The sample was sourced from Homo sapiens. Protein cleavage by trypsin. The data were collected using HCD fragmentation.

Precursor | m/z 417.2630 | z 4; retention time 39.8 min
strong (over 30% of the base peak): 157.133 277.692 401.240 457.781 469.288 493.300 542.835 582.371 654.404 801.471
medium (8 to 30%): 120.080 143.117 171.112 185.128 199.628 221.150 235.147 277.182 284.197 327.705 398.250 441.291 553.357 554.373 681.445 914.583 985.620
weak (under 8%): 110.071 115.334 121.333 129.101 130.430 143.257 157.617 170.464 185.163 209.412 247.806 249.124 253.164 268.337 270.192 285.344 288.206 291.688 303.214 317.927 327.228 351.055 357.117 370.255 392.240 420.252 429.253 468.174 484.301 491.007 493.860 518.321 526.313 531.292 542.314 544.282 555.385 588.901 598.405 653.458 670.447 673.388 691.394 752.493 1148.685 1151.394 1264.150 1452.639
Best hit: IRQALVAIFTHLRK (99%)
Calculated monoisotopic mass: 1665.0202 Da
Precursor mass error: +1.6 ppm
Protein's organism: Homo sapiens
Stretches of unproven order: H11-L12, R13-K14
Ions assigned: 303.214 [y2], 553.357 [y4], 277.182 [y4^2], 654.404 [y5], 327.705 [y5^2], 801.471 [y6], 401.240 [y6^2], 457.781 [y7^2], 493.300 [y8^2], 542.835 [y9^2], 518.321 [y13^3], 270.192 [b2], 398.250 [b3], 199.628 [b3^2], 469.288 [b4], 235.147 [b4^2], 582.371 [b5], 291.688 [b5^2], 681.445 [b6], 129.101 [y1-H2O], 253.164 [b2-NH3], 370.255 [a3], 441.291 [a4], 554.373 [a5], 143.117 [internal VA-CO], 157.133 [internal AL-CO], 171.112 [internal VA], 185.128 [internal AL], 249.124 [internal FT], 284.197 [internal ALV], 110.071 [imm(H)], 120.080 [imm(F)]